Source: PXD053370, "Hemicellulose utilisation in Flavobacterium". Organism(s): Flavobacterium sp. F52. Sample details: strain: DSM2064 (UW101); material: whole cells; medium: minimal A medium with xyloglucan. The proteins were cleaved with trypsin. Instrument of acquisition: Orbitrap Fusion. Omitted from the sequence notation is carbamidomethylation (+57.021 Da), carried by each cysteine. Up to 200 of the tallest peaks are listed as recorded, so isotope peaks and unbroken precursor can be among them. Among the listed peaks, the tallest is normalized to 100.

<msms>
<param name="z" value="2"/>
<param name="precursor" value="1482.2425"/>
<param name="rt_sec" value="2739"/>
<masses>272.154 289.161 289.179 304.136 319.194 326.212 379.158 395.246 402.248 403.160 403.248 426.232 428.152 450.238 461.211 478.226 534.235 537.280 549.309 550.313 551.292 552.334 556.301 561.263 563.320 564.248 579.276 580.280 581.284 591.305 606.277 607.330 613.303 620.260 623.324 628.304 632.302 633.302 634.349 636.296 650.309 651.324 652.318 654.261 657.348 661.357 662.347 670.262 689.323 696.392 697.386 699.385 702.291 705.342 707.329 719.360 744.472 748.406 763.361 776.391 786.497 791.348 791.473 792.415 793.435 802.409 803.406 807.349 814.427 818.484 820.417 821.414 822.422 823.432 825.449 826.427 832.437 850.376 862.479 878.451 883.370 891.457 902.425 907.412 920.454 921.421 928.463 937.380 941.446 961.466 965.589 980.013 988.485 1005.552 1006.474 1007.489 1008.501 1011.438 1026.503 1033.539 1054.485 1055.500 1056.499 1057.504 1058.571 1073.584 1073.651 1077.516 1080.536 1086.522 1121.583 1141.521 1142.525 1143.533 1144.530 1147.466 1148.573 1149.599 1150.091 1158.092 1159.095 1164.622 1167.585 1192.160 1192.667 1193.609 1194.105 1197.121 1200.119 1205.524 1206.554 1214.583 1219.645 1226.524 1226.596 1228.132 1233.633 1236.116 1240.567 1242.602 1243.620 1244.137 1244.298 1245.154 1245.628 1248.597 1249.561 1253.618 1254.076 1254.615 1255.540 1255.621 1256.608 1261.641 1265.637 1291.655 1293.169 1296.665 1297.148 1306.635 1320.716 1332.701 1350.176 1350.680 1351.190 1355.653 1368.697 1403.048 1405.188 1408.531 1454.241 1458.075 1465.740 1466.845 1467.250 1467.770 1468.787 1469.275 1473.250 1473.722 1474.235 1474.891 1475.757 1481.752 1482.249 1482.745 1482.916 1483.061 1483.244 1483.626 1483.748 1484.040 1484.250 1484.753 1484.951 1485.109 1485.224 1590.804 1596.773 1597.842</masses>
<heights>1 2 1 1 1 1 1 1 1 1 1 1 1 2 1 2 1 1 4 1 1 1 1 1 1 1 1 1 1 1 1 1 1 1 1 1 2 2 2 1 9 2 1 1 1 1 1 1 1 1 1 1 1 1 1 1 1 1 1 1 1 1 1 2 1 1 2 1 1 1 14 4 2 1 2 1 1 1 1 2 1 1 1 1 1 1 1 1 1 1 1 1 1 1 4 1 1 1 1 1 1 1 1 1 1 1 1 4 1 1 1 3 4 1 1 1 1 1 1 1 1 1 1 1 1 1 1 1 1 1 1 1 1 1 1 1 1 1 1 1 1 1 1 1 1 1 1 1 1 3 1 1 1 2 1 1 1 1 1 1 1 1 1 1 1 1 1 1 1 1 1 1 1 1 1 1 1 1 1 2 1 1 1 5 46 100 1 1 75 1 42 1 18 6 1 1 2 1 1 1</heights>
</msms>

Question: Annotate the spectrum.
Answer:
- y2 +NR, 289.16
- y4 +FL, 549.31
- y8, 1054.49
- y9 +S, 1141.52
- y23²⁺, 1243.62
- y25²⁺ +NV, 1350.18
- b3 +YTN, 379.16
- b4 +V, 478.23
- b5 +T, 579.28
- b6 +A, 650.31
- b7 +G, 707.33
- b8 +I, 820.42
- b10 +GE, 1006.47
- b11 +A, 1077.52
- b12 +Y, 1240.57
- b16, 1596.77
- y14-NH3²⁺, 803.41
- y21-H2O²⁺, 1148.57
- b5-H2O, 561.26
- b6-H2O, 632.30
- b7-H2O, 689.32
- b8-H2O, 802.41
- a8, 792.42
- prec-NH3²⁺, 1473.72
- y4 13C, 550.31
- b6-H2O 13C, 633.30
- b8 13C, 821.41
- b8 13C2, 822.42
- b8 13C3, 823.43
- y9 13C, 1142.53
- y9 13C2, 1143.53
- y9 13C3, 1144.53
- y25²⁺ 13C, 1350.68
- y25²⁺ 13C2, 1351.19
- prec-NH3²⁺ 13C, 1474.24

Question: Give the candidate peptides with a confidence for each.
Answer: YTNVTAGIGEAYTGVVLLSNDEFFLNR (99%)

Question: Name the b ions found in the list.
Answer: b3, b4, b5, b6, b7, b8, b10, b11, b12 and b16.

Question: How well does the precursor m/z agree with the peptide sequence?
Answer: The error is -0.3 ppm relative to the theoretical m/z of 1482.2429.

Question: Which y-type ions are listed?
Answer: y2, y4, y8, y9, y23 and y25.

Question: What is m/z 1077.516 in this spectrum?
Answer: m/z 1077.516 corresponds to b11, i.e. the first 11 residues (YTNVTAGIGEA), charge 1+.